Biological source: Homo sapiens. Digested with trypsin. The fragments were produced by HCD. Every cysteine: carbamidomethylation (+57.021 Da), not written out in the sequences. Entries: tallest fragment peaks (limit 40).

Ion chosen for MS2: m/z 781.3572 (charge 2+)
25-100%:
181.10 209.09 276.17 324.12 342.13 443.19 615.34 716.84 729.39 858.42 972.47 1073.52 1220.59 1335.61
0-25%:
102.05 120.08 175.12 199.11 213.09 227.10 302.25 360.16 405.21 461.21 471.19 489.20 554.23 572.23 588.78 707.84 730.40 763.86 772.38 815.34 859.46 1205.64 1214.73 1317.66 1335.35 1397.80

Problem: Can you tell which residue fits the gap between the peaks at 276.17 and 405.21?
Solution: Gap of 129.04 observed, consistent with residue mass 129.04 for glutamate (E).

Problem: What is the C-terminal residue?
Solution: R (arginine).

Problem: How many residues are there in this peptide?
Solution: Length: 13 residues.

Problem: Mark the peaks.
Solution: 1073.52: y9; 324.12: b3-H2O; 1335.61: y11; 972.47: y8; 615.34: y5; 209.09: b2-H2O; 729.39: y6; 1220.59: y10; 342.13: b3; 716.84: y12 2+; 276.17: y2; 858.42: y7; 213.09: int. PD; 199.11: a2; 572.23: b5-H2O; 489.20: b4; 405.21: y3; 471.19: b4-H2O; 175.12: y1; 120.08: immonium F; 227.10: b2; 360.16: int. PDF; 102.05: a1

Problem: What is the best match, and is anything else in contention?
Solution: (+42.01)-SPDFTNENPLETR, very strong, 99%

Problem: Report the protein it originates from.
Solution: Sodium/potassium-transporting ATPase subunit alpha-1 (ATP1A1, P05023), residues 228 to 240.

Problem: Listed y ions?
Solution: y1, y2, y3, y5, y6, y7, y8, y9, y10, y11 and y12.

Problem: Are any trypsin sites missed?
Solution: Zero.